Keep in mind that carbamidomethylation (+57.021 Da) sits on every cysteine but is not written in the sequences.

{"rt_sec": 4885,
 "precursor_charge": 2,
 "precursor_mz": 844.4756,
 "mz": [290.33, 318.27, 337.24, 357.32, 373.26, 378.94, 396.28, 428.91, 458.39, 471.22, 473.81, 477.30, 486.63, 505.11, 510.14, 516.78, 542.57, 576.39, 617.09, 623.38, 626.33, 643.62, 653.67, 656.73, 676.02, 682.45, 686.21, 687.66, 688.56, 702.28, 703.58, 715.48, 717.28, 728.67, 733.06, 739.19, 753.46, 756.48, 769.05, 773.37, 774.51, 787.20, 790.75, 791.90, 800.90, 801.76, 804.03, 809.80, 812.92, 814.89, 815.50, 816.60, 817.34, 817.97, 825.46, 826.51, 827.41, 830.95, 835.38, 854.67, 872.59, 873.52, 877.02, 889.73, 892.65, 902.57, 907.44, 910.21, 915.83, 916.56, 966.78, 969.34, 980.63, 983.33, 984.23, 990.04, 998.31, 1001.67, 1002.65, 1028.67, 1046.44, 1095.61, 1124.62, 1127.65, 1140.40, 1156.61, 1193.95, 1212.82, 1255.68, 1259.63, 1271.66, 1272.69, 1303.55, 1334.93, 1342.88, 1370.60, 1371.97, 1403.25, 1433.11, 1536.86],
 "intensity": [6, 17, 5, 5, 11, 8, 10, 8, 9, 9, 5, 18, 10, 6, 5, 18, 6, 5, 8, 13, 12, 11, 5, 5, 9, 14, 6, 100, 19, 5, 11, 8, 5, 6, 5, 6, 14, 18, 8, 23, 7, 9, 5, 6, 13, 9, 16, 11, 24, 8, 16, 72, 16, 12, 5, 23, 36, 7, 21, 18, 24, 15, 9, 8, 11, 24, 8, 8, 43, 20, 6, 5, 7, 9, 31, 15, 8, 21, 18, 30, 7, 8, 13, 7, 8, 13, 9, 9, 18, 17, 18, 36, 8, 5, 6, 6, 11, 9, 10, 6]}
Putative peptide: M(+15.99)GLVDQLVEPLGPGIK(+6.02) (99%)
Modified residues: oxidation on M1 and a heavy SILAC label on K16; Monoisotopic mass: 1686.9322 Da; Mass error: +2.6 ppm; Bonds covered: 8 of 15; Precursor neutral mass: 1686.937 Da; Order taken from the database: M1-L3, P10-L11, G12-K16
Ion assignments: y5 at 477.30 | y7 at 687.66 | y8 at 816.60 | y9 at 915.83 | y9++ at 458.39 | y10 at 1028.67 | y11 at 1156.61 | y12 at 1271.66 | y13++ at 686.21 | b3 at 318.27 | b7 at 773.37 | b8 at 872.59 | b9 at 1001.67 | b7-NH3 at 756.48 | b8-H2O at 854.67 | a3 at 290.33 | prec-H2O++ at 835.38 | y7 isotope at 688.56 | b7 isotope at 774.51 | b8 isotope at 873.52

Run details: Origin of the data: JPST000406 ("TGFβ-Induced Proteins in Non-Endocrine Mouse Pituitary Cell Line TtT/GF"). The sample analysed here came from Mus musculus. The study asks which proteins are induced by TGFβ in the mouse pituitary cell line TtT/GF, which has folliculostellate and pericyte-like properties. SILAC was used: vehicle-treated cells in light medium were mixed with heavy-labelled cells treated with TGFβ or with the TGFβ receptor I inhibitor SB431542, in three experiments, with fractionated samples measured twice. Conditions of this sample: strain: TtT/GF; material: cultured cells; silac mix: vehicle (light) and TGFβ (heavy); fraction: fraction 4. Enzyme: trypsin. The instrument was LTQ Orbitrap. MS2 resolution: low (0.5 m/z tolerance).